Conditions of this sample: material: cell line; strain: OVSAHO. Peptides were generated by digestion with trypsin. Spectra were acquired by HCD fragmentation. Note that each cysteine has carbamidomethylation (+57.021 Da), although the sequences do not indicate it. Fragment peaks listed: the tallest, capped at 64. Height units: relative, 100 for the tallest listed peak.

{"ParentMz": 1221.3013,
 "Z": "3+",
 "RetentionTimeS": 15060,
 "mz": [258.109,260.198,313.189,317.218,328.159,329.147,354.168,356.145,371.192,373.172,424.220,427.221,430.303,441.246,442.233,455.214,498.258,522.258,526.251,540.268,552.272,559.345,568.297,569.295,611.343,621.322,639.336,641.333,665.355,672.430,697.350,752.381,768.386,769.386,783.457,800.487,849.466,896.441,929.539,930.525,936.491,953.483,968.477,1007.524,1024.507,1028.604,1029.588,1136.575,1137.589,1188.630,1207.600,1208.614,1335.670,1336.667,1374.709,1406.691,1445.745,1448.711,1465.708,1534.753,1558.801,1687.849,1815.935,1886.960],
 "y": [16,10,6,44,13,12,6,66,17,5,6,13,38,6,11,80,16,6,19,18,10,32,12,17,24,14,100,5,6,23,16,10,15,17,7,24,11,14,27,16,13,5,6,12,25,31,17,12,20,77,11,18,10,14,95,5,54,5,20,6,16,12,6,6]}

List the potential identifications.
1. LAPEEVPLSAEAQAQQLAQELAWCVEQLELGLK, probability 0.99

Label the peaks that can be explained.
639.336 [b(6)] | 1374.709 [y(11)] | 455.214 [internal PEEV] | 1188.630 [y(10)] | 356.145 [internal PEE] | 1445.745 [y(12)] | 317.218 [y(3)] | 430.303 [y(4)] | 559.345 [y(5)] | 1028.604 [y(9)] | 929.539 [y(8)] | 611.343 [a(6)] | 800.487 [y(7)] | 672.430 [y(6)] | 540.268 [b(5)] | 371.192 [internal QEL] | 569.295 [internal PLSAEA] | 1558.801 [y(13)] | 258.109 [internal QE] | 498.258 [internal PLSAE] | 1336.667 [b(13) isotope] | 621.322 [b(6)-H2O] | 936.491 [b(9)] | 328.159 [internal QAQ] | 1136.575 [b(11)] | 329.147 [internal EAQ] | 1007.524 [b(10)] | 1687.849 [y(14)] | 1207.600 [b(12)] | 849.466 [b(8)] | 1335.670 [b(13)] | 260.198 [y(2)] | 783.457 [y(7)-NH3] | 1815.935 [y(15)] | 522.258 [b(5)-H2O] | 1886.960 [y(16)] | 313.189 [internal QLA] | 1534.753 [b(15)] | 441.246 [internal AQQL] | 1406.691 [b(14)]

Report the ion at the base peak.
m/z: 639.336 | Ion: b(6) | Description: the first 6 residues (LAPEEV), charge 1+

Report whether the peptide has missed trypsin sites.
No missed cleavages.

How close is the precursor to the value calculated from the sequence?
The m/z calculates to 1221.2976, so the error is +3.0 ppm.

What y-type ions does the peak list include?
y2, y3, y4, y5, y6, y7, y8, y9, y10, y11, y12, y13, y14, y15 and y16.